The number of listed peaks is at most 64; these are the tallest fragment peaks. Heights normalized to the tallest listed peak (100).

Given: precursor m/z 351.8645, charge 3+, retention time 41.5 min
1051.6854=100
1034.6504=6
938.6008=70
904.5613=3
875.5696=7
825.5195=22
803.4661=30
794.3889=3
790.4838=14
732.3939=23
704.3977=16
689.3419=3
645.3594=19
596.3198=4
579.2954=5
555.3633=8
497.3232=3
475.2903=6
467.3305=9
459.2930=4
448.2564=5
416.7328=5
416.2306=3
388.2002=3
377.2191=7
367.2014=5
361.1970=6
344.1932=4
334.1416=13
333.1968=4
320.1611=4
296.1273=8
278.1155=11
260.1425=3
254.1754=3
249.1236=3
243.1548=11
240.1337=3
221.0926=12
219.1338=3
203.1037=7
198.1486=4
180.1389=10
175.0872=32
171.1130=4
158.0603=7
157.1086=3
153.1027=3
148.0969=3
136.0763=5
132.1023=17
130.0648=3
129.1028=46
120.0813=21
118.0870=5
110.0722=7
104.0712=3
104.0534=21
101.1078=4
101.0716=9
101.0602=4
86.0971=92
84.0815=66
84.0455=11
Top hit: KTFAMKQSL (99%)
Calculated mass: 1052.5689 Da
Mass error: +2.7 ppm
Backbone bonds with an ion: 5 of 8
Protein match: Transcription factor IIIA (GTF3A, Q92664)
Fragment ions:
84.05  Q-NH3 immonium
84.08  K-NH3 immonium
86.10  L/I immonium
101.07  Q immonium
101.11  a1
104.05  M immonium
120.08  F immonium
132.10  y1
219.13  y2
320.16  internal TFA
344.19  internal KQS
377.22  b3
388.20  internal MKQ
448.26  b4
475.29  y4
579.30  b5

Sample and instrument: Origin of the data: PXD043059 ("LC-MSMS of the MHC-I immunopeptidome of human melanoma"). Organism: Homo sapiens. The sample: extract: MHC class I immunoprecipitated peptides. The peptides were analyzed without enzymatic digestion. The peptides were measured on orbitrap.